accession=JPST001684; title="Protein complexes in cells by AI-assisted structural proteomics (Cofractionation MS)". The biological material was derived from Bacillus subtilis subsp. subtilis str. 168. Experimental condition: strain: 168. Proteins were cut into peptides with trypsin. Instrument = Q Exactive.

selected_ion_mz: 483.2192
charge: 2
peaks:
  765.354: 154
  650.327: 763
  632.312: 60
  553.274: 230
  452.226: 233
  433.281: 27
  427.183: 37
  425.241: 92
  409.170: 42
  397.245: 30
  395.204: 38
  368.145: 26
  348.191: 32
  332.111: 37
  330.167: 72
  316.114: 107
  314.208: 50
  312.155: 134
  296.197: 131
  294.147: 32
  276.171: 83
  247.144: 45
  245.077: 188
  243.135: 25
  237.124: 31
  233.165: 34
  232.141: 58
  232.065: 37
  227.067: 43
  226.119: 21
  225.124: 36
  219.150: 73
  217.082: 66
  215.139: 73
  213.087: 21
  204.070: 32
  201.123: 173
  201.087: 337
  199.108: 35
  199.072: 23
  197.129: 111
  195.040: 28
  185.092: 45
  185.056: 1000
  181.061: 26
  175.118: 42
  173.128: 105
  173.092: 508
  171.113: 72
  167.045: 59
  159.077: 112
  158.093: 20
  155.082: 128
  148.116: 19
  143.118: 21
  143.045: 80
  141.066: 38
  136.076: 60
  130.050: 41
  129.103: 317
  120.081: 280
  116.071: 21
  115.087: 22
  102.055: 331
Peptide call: AEDPTGYGR (near certain)
Mods: none
Monoisotopic mass: 964.4250 Da
Share of listed intensity explained: 41%
Backbone bonds with an ion: 7 of 8
Organism: Bacillus subtilis
Specificity: one end was not made by the enzyme
Assigned peaks: 102.055 immonium E; 136.076 immonium Y; 158.093 y1-NH3; 173.092 a2; 175.118 y1; 201.087 b2; 232.141 y2; 316.114 b3; 395.204 y3; 452.226 y4; 553.274 y5; 632.312 y6-H2O; 650.327 y6; 765.354 y7